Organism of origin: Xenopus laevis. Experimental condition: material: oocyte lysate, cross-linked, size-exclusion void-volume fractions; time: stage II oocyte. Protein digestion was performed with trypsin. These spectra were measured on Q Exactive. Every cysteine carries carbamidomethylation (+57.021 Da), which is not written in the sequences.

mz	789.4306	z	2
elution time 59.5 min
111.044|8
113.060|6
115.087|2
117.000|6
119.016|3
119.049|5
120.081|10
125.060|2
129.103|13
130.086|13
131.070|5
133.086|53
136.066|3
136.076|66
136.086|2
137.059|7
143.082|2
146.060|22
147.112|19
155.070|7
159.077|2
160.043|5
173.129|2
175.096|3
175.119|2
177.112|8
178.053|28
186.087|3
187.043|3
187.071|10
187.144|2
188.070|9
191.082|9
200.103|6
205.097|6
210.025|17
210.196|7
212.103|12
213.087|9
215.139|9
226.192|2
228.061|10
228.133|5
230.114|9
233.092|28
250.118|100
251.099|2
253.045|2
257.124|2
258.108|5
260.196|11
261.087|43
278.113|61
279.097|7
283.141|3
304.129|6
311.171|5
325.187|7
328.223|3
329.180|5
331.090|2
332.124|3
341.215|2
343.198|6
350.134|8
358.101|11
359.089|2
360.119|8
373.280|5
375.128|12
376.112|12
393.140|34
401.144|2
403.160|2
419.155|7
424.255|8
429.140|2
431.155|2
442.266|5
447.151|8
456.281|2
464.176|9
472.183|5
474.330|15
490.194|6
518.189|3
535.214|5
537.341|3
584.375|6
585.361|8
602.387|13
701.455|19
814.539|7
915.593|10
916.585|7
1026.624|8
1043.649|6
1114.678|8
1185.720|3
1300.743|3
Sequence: NYDAAQTLVQTLIK
Reliability: 0.99
Modified residues: none
Formula: C70H116N18O23
Monoisotopic mass: 1576.8461 Da
Share of listed intensity explained: 63%
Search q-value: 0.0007
Source protein: Piwi-like protein 1 (XELAEV_18014073mg, A0A974DSV2)
Position in protein: 515-528
Protein's organism: Xenopus laevis
Observed mass: 1576.847 Da
Residues whose order the peaks leave open: N1-Y2
Marked peaks:
- y1, 147.112
- y2, 260.196
- y3, 373.280
- y4, 474.330
- y5, 602.387
- y6, 701.455
- y7, 814.539
- y8, 915.593
- y9, 1043.649
- y10, 1114.678
- y11, 1185.720
- y12, 1300.743
- b2, 278.113
- b3, 393.140
- b4, 464.176
- b5, 535.214
- y1-18, 129.103
- y1-17, 130.086
- y5-18, 584.375
- y5-17, 585.361
- y9-17, 1026.624
- b2-17, 261.087
- b3-18, 375.128
- b3-17, 376.112
- b4-17, 447.151
- b5-17, 518.189
- a2, 250.118
- AA-28 internal, 115.087
- AA internal, 143.082
- DA-28 internal, 159.077
- DA internal, 187.071
- TL-28 internal, 187.144
- AQ internal, 200.103
- QT-18 internal, 212.103
- TL internal, 215.139
- VQ internal, 228.133
- QT internal, 230.114
- DAA internal, 258.108
- YD internal, 279.097
- VQT-18 internal, 311.171
- QTL-18 internal, 325.187
- TLI internal, 328.223
- VQT internal, 329.180
- QTL internal, 343.198
- YDA internal, 350.134
- QTLV internal, 442.266
- QTLI internal, 456.281
- imm. Y, 136.076